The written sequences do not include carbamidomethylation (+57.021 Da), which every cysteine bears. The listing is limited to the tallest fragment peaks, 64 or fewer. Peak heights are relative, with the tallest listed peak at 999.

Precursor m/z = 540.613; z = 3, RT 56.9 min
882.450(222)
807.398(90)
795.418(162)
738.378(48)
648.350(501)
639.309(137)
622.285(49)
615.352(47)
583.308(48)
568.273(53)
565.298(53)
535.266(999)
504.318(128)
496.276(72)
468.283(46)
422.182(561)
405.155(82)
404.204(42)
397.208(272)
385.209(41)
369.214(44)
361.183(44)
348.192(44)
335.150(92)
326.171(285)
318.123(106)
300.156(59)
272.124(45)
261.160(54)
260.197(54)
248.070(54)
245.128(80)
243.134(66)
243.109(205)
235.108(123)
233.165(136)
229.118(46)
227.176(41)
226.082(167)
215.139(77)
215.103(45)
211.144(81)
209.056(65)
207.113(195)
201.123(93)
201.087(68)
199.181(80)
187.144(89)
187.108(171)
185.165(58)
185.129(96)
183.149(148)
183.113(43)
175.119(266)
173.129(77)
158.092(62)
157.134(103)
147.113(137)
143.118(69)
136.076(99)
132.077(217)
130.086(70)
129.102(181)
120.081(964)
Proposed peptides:
- NQPLDAVSFILSCR [secure, 99%]
Mods: only the fixed ones; Chemical formula: C70H114N20O22S; Theoretical neutral mass: 1618.8137 Da; Share of listed intensity explained: 77%; Organism: Aliivibrio salmonicida; Neutral mass: 1618.817 Da
Identified fragments:
- 120.081: imm(F)
- 158.092: y1-NH3
- 173.129: internal LS-CO
- 175.119: y1
- 183.113: internal LS-H2O
- 183.149: internal PL-CO
- 187.108: internal VS
- 199.181: internal IL-CO
- 201.123: internal LS
- 207.113: internal SF-CO
- 211.144: internal PL
- 226.082: b2-NH3
- 227.176: internal IL
- 229.118: internal LD
- 233.165: internal FI-CO
- 235.108: internal SF
- 243.109: b2
- 248.070: internal SC
- 261.160: internal FI
- 300.156: internal LDA
- 318.123: y2-NH3
- 326.171: internal PLD
- 335.150: y2
- 348.192: internal SFI
- 397.208: internal PLDA
- 405.155: y3-NH3
- 422.182: y3
- 496.276: internal PLDAV
- 535.266: y4
- 568.273: b5
- 583.308: internal PLDAVS
- 622.285: b6-NH3
- 639.309: b6
- 648.350: y5
- 738.378: b7
- 795.418: y6
- 807.398: b8-H2O
- 882.450: y7

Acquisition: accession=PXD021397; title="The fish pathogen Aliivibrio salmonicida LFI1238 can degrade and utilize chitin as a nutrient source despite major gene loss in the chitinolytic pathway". Taxonomy: Aliivibrio salmonicida LFI1238. Enzyme used for proteolysis: trypsin. Fragmentation by HCD; spectra measured on Q Exactive.